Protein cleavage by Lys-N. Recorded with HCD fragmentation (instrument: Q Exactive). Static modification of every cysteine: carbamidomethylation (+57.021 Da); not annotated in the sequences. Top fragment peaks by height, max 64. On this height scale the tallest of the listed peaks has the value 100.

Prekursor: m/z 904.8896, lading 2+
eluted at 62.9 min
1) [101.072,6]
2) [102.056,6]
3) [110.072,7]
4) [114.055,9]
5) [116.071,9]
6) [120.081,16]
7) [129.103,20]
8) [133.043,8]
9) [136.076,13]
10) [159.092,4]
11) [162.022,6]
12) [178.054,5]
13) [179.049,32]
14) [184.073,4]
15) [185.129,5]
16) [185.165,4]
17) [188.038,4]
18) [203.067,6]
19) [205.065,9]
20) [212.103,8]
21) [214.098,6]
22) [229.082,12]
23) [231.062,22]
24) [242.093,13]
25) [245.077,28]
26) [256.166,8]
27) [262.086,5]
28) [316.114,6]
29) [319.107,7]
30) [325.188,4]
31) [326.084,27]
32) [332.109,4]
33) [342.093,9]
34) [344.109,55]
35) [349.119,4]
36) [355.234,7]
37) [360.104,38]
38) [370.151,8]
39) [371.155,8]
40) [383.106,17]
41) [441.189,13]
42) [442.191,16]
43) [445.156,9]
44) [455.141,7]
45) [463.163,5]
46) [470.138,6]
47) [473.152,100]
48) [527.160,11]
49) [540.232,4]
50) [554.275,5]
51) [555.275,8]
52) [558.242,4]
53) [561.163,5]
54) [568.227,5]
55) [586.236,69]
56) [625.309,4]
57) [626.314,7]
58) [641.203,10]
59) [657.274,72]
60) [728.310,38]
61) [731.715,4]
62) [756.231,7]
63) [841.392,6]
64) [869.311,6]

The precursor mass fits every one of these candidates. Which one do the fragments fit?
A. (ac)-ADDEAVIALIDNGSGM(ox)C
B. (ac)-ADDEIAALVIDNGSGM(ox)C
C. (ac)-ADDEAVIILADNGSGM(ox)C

B - (ac)-ADDEIAALVIDNGSGM(ox)C. Count the b and y ions that match: 12 for A, 16 for B and 11 for C.

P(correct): 99%
Fragment annotation: {"179.049": "y1", "326.084": "y2", "383.106": "y3", "470.138": "y4", "527.160": "y5", "641.203": "y6", "756.231": "y7", "869.311": "y8", "114.055": "b1", "229.082": "b2", "344.109": "b3", "473.152": "b4", "586.236": "b5", "657.274": "b6", "728.310": "b7", "841.392": "b8", "262.086": "y2-CH4SO", "319.107": "y3-CH4SO", "463.163": "y5-CH4SO", "455.141": "b4-H2O", "568.227": "b5-H2O", "316.114": "a3", "445.156": "a4", "558.242": "a5", "185.129": "int. IA", "203.067": "int. DD-CO", "205.065": "int. GM(ox)", "231.062": "int. DD", "245.077": "int. DE", "256.166": "int. IAA", "342.093": "int. DDE-H2O", "349.119": "int. GSGM(ox)", "355.234": "int. AALV", "360.104": "int. DDE", "102.056": "E immonium", "133.043": "C(cam) immonium"}